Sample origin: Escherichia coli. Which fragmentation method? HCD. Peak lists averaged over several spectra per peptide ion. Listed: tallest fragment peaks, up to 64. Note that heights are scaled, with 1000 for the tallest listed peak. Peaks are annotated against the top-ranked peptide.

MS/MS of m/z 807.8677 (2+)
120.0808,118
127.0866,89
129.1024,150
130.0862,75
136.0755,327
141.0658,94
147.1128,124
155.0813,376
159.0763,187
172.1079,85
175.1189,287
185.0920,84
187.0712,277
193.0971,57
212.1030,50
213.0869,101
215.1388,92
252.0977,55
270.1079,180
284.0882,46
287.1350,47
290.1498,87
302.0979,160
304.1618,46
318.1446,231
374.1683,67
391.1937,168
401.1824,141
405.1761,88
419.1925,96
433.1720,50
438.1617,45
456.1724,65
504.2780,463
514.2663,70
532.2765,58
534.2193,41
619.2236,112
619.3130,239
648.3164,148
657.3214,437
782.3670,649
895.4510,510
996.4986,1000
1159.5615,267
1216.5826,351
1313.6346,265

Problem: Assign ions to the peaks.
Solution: 127.0866 (internal PG-CO), 136.0755 (imm. Y), 155.0813 (internal PG), 159.0763 (a2), 175.1189 (y1), 185.0920 (internal DP-CO), 187.0712 (b2), 213.0869 (internal DP), 215.1388 (internal TL), 270.1079 (internal DPG), 284.0882 (b3-H2O), 287.1350 (y2-NH3), 302.0979 (b3), 304.1618 (y2), 318.1446 (internal PGY), 374.1683 (y3-NH3), 391.1937 (y3), 419.1925 (internal PGYT), 433.1720 (internal DPGY), 438.1617 (b5-H2O), 456.1724 (b5), 504.2780 (y4), 532.2765 (internal PGYTL), 648.3164 (y11-H2O 2+), 657.3214 (y11 2+), 782.3670 (y6), 895.4510 (y7), 996.4986 (y8), 1159.5615 (y9), 1216.5826 (y10), 1313.6346 (y11)

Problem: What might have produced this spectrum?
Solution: GEDPGYTLYDLSER
Estimated probability: 0.99

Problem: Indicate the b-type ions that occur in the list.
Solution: b2, b3 and b5.